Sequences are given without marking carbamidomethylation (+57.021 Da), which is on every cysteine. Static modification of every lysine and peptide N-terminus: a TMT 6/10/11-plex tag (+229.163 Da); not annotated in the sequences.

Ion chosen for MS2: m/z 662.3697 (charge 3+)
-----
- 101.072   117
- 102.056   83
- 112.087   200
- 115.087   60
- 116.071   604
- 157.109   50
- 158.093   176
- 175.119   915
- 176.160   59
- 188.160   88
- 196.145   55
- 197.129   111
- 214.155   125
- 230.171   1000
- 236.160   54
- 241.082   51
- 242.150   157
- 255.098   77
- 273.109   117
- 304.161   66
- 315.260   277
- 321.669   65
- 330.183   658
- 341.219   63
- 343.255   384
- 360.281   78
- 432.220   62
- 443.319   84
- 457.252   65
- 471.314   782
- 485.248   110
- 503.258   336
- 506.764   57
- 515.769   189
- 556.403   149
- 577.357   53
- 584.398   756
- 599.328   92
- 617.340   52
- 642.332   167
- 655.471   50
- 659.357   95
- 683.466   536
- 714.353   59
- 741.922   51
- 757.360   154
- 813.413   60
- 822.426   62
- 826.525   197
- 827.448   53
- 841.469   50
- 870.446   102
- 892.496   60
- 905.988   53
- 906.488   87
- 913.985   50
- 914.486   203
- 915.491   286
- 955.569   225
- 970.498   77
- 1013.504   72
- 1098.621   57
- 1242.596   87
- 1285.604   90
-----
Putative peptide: IQLVE(me)EE(me)LDRAQER, 85%; or anything else, 15%
Modified residues: methylation on E5 and methylation on E7
Molecular formula: C82[13C]4H146N23[15N]O29
Calculated monoisotopic mass: 1984.0792 Da
Error: +4.1 ppm
Share of listed intensity explained: 79%
Cleavages seen: 12 of 13
Measured neutral mass: 1984.087 Da
Order not shown by the fragments: L8-D9
Assignments: {"imm. Q": 101.07, "imm. E": 102.06, "imm. R-NH3": 112.09, "y1-H2O": 157.11, "y1-NH3": 158.09, "y1": 175.12, "internal QL-CO": 214.16, "tag ion": 230.17, "internal QL": 242.15, "internal E(me)E-H2O": 255.10, "internal E(me)E": 273.11, "y2": 304.16, "a1": 315.26, "y5-NH3++": 321.67, "y5++": 330.18, "internal QLV": 341.22, "b1": 343.26, "y3": 432.22, "a2": 443.32, "b2": 471.31, "y4-H2O": 485.25, "y4": 503.26, "y8-H2O++": 506.76, "y8++": 515.77, "a3": 556.40, "b3": 584.40, "y5-NH3": 642.33, "a4": 655.47, "y5": 659.36, "b4": 683.47, "b10++": 741.92, "y6-NH3": 757.36, "y13-NH3++": 813.41, "b5": 826.53, "b12++": 841.47, "y7-NH3": 870.45, "b13++": 905.99, "b13++ isotope": 906.49, "b6": 955.57, "y8-NH3": 1013.50, "b7": 1098.62, "y10-NH3": 1285.60}

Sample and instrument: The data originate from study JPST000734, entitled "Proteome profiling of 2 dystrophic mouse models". organism=Mus musculus. The sample: strain: C57BL/6 background; material: tibialis anterior muscle; health: mixed: healthy and Duchenne muscular dystrophy models; time: 80 weeks of age; multiplexed genotypes: wild type, mdx, mdx52 (3 mice each); fraction: IEF fraction 62. Digest: trypsin. Measured on Q Exactive (HCD).